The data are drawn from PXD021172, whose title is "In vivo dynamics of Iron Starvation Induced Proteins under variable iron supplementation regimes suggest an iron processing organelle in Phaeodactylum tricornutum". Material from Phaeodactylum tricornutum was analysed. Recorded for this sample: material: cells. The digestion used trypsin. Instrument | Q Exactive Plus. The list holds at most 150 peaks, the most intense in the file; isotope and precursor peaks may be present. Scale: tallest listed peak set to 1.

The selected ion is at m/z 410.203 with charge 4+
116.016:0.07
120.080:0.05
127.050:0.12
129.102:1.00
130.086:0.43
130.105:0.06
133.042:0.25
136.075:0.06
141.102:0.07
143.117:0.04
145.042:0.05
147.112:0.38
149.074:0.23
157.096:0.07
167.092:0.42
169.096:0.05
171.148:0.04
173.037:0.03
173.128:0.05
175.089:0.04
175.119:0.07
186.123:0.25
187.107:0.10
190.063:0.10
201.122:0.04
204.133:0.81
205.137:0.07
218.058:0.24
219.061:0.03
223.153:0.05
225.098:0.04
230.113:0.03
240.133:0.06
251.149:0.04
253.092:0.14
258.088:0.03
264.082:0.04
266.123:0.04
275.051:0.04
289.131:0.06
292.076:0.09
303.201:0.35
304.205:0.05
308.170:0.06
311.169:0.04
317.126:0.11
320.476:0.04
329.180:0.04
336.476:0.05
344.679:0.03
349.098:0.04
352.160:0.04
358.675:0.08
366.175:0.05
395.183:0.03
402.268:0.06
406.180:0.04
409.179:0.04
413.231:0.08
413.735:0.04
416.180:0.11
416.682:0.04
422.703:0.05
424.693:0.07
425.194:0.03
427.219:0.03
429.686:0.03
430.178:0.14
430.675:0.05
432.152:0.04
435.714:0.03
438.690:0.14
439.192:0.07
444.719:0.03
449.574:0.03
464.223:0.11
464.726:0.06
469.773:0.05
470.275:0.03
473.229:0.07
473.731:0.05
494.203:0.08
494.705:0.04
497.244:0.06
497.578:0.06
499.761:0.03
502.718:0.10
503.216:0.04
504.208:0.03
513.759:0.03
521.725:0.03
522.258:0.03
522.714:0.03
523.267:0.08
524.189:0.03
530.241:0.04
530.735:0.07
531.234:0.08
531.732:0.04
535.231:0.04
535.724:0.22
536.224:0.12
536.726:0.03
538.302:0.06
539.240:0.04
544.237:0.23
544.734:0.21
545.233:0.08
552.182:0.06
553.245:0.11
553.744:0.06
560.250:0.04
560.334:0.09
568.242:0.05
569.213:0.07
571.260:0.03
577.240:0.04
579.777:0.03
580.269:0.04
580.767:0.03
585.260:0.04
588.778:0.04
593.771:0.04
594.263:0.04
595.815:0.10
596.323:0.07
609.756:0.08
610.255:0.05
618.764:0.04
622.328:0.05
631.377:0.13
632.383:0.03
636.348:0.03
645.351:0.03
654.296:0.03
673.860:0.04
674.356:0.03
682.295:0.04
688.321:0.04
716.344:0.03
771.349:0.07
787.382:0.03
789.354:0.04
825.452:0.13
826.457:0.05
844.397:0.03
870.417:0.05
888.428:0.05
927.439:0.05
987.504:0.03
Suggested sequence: MC(cam)GVDHIH(cam)AGTVVGK
Reliability: highly likely, 90%
Modifications: carbamidomethylation on C2 and carbamidomethylation on H8; Elemental formula: C68H112N22O21S2; Explained intensity: 45%; Cleavages seen: 13 of 14; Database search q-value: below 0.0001; Organism: Phaeodactylum tricornutum; Precursor neutral mass: 1636.783 Da; Order not shown by the fragments: M1-C2
Matched peaks: 147.112: y1, 204.133: y2, 303.201: y3, 402.268: y4, 560.334: y6, 631.377: y7, 825.452: y8, 413.231: y8++, 469.773: y9++, 538.302: y10++, 595.815: y11++, 645.351: y12++, 673.860: y13++, 449.574: y13+++, 292.076: b2, 349.098: b3, 504.208: b8++, 336.476: b8+++, 568.242: b10++, 618.764: b11++, 129.102: y1-H2O, 130.086: y1-NH3, 186.123: y2-H2O, 187.107: y2-NH3, 636.348: y12-H2O++, 609.756: b11-H2O++, 264.082: a2, 230.113: int AGT, 317.126: int C(cam)GV, 329.180: int AGTV, 352.160: int VDH, 366.175: int DHI, 409.179: int GVDH, 432.152: int C(cam)GVD, 133.042: imm(C(cam)), 130.105: y1-H2O isotope, 205.137: y2 isotope, 304.205: y3 isotope, 413.735: y8++ isotope, 470.275: y9++ isotope, 610.255: b11-H2O++ isotope, 632.383: y7 isotope, 674.356: y13++ isotope, 826.457: y8 isotope